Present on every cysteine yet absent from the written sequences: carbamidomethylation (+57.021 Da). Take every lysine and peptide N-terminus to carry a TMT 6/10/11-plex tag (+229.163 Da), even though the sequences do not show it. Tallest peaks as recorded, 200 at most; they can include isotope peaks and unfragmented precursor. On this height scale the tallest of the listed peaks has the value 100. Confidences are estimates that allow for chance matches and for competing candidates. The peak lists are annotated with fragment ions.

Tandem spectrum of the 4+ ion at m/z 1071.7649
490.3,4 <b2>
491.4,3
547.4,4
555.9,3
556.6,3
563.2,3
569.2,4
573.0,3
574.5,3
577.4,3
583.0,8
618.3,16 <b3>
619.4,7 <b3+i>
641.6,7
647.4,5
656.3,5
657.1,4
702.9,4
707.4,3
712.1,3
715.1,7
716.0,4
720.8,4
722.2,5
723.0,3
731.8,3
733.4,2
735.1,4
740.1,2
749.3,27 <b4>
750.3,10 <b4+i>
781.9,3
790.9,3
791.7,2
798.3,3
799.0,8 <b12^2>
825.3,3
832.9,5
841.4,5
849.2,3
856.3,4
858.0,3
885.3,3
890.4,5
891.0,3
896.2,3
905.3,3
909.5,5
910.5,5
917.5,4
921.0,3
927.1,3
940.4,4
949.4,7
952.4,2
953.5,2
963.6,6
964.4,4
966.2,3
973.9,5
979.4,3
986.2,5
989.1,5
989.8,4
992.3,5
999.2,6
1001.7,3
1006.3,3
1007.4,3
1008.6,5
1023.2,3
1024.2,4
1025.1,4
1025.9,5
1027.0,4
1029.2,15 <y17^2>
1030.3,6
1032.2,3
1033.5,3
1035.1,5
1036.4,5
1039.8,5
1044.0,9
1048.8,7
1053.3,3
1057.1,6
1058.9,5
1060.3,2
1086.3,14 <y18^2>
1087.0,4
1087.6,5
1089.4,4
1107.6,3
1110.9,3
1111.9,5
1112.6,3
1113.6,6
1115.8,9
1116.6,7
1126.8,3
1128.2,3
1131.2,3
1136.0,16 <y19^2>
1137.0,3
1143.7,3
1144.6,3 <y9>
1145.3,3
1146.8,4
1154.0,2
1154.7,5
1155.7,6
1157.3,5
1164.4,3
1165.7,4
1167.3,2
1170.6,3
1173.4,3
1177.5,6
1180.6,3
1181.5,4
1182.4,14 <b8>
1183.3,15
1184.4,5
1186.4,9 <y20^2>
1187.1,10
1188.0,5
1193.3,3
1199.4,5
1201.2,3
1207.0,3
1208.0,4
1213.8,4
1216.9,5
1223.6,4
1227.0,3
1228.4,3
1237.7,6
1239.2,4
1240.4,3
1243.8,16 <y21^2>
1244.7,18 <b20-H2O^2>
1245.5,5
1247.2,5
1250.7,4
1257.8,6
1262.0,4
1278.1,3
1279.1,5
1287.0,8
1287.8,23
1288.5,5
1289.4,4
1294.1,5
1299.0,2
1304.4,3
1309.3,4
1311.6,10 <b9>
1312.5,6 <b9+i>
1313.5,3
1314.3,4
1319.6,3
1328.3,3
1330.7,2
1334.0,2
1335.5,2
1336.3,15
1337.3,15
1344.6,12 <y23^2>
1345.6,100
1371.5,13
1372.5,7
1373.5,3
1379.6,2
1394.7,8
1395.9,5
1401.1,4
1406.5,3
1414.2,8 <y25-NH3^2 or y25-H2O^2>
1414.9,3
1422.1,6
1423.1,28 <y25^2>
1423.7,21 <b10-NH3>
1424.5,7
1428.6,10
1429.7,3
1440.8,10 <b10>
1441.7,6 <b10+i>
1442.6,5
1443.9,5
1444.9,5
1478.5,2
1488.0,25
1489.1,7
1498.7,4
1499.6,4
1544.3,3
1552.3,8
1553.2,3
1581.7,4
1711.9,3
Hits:
- FLQMCDSAEEGVDSDTVNMFVVHPTTPAQYFHLLR (0.99)
Modifications: only the fixed ones
Chemical formula: C187[13C]4H288N47[15N]O58S3
Precursor error: -0.6 ppm
Bond coverage: 13 of 34
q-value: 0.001
Stretches of unproven order: F1-L2, C5-A8, G11-V12, D13-S14, M19-T26, P27-R35

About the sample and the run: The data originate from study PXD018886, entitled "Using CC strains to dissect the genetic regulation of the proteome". Source organism: Mus musculus. Digestion protease: trypsin. Instrument = Orbitrap Fusion Lumos; fragmentation = CID. Fragment m/z values are accurate only to about 0.5.